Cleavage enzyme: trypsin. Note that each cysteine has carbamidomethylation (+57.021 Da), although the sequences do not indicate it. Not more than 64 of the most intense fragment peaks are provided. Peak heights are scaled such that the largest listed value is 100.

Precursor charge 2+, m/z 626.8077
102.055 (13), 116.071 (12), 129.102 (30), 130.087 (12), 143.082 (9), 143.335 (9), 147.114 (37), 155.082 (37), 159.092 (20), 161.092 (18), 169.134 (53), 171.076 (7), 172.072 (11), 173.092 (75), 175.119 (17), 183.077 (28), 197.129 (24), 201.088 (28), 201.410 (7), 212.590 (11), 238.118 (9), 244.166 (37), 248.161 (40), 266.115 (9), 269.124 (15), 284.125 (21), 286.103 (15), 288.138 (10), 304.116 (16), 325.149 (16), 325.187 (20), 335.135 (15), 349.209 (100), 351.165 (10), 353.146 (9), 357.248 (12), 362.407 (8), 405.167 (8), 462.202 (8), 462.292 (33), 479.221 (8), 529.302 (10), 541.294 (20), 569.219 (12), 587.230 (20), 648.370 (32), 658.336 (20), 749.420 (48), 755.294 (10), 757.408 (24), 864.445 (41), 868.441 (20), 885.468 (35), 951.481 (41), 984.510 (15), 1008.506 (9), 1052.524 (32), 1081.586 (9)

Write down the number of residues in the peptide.
The peptide has 11 residues.

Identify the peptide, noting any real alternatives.
EATSDTWITTK, confident

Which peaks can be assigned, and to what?
  147.11 y1
  248.16 y2
  349.21 y3
  462.29 y4
  648.37 y5
  749.42 y6
  864.45 y7
  951.48 y8
  1052.52 y9
  201.09 b2
  129.10 y1-H2O
  130.09 y1-NH3
  183.08 b2-H2O
  284.13 b3-H2O
  587.23 b6-H2O
  102.06 a1
  173.09 a2
  286.10 int. TSD-H2O
  304.12 int. TSD
  159.09 imm W

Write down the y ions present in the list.
y1, y2, y3, y4, y5, y6, y7, y8 and y9.

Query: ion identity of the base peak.
That peak, m/z 349.209, is y3: the last 3 residues (TTK), charge 1+.

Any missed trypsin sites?
No site was missed.